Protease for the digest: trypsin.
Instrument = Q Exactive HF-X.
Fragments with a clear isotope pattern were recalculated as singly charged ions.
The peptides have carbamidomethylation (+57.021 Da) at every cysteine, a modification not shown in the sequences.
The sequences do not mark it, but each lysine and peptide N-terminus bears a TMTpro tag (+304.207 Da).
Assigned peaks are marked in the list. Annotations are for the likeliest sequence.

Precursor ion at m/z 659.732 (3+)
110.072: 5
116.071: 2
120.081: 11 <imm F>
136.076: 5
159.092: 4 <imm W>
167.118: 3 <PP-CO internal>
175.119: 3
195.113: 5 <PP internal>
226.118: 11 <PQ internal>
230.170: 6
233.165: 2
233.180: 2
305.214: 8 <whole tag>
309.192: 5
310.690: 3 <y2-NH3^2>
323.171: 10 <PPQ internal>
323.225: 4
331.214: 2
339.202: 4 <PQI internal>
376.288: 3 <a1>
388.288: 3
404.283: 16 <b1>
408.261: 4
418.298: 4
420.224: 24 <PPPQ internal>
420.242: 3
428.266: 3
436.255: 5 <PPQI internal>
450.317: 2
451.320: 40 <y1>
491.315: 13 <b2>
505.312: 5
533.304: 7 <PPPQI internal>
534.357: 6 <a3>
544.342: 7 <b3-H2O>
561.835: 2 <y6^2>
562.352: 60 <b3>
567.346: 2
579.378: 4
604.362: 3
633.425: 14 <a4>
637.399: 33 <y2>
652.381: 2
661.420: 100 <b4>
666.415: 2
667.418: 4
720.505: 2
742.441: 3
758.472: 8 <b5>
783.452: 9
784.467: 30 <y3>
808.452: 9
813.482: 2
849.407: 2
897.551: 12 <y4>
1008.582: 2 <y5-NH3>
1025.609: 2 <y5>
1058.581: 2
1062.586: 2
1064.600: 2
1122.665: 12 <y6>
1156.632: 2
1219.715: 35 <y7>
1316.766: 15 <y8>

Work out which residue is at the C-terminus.
K = lysine.

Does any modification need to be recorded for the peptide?
The answer is no.

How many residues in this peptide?
A total of 12 residues.

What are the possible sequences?
- VSAVPPPQIFWK [99%]

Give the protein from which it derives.
Palladin (PALLD, A0A9F2WBI8), residues 568 to 579.

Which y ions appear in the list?
y1, y2, y3, y4, y5, y6, y7 and y8.